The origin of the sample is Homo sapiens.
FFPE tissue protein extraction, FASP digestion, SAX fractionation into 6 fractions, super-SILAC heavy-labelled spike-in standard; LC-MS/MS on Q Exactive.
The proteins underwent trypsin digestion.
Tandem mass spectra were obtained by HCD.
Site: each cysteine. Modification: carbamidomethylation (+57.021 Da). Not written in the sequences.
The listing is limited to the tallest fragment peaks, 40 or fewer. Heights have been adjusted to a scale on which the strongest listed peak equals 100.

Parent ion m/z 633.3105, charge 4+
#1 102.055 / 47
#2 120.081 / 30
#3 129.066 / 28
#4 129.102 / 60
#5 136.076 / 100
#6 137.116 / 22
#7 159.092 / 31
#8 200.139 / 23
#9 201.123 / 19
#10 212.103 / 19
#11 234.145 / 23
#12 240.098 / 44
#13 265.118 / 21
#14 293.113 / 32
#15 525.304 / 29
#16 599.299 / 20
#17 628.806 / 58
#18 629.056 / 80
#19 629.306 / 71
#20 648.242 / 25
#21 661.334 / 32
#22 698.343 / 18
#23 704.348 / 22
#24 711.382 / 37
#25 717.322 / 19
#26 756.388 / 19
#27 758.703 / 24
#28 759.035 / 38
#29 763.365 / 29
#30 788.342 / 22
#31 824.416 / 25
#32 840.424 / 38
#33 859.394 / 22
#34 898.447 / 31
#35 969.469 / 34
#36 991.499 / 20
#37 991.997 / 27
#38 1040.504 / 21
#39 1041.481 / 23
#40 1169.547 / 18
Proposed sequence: QQYESVAAKN[Deamidated]LQEAEEWYKSK
Est. probability: 0.65
Alternative assignments: QQYESVAAKNLQ[Deamidated]EAEEWYKSK 0.35
Species: Homo sapiens
Observed mass: 2529.213 Da
Assignments for the leading candidate:
* 234.145 = y2 +SK
* 525.304 = y4 +YK
* 711.382 = y5 +W
* 840.424 = y6 +E
* 969.469 = y7 +E
* 1040.504 = y8 +A
* 1169.547 = y9 +E
* 763.365 = y12++ +N[Deamidated]LQ
* 898.447 = y15++ +AAK
* 599.299 = y15+++
* 991.499 = y17++ +SV
* 661.334 = y17+++
* 704.348 = y18+++ +E
* 758.703 = y19+++ +Y
* 129.102 = y1-H2O
* 240.098 = b2-NH3
* 717.322 = b6-H2O
* 859.394 = b8-H2O
* 628.806 = p-H2O++++
* 629.056 = p-NH3++++
* 200.139 = int(AK)
* 265.118 = int(YE-CO)
* 293.113 = int(YE)
* 102.055 = imm E
* 136.076 = imm Y
* 159.092 = imm W
* 629.306 = p-NH3++++ M+1
* 759.035 = y19+++ M+1
* 991.997 = y17++ M+1